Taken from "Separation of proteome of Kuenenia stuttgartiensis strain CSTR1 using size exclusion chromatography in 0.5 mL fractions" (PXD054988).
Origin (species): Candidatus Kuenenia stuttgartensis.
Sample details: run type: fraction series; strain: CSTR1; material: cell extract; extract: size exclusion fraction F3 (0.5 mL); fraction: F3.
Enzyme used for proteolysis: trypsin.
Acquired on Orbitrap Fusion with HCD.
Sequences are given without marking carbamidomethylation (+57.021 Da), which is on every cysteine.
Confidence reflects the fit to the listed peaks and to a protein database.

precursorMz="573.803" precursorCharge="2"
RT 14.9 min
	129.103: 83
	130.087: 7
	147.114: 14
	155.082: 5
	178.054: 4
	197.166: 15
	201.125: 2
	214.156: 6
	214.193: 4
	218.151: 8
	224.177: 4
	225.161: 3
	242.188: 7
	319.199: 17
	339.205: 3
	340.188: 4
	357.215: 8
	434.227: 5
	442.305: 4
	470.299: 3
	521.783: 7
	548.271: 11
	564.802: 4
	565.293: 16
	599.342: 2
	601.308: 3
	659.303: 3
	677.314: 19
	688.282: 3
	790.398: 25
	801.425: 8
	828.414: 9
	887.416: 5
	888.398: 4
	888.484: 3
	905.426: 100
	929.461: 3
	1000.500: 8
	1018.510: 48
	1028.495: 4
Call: KIDIENDTAK
Certainty: 99%
Not ruled out: none in contention
Monoisotopic mass: 1145.5928 Da | Intensity explained: 88% | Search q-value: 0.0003 | From protein: Sec-independent protein translocase protein TatA (E, Q1Q688) | Residues: 63-72 | Protein's organism: Kuenenia stuttgartiensis | Order taken from the database: none
Marked peaks: 905.426 = y8, 129.103 = y1-H2O, 1018.510 = y9, 790.398 = y7, 677.314 = y6, 319.199 = y3, 565.293 = precursor-NH3²⁺, 147.114 = y1, 548.271 = y5, 828.414 = b7, 218.151 = y2, 357.215 = b3, 1000.500 = b9, 130.087 = y1-NH3, 242.188 = b2, 434.227 = y4, 887.416 = y8-H2O, 442.305 = a4, 224.177 = b2-H2O, 214.193 = a2, 340.188 = b3-NH3, 888.398 = y8-NH3, 564.802 = precursor-H2O²⁺, 225.161 = b2-NH3, 659.303 = y6-H2O, 929.461 = b8, 470.299 = b4, 339.205 = b3-H2O, 201.125 = y2-NH3, 599.342 = b5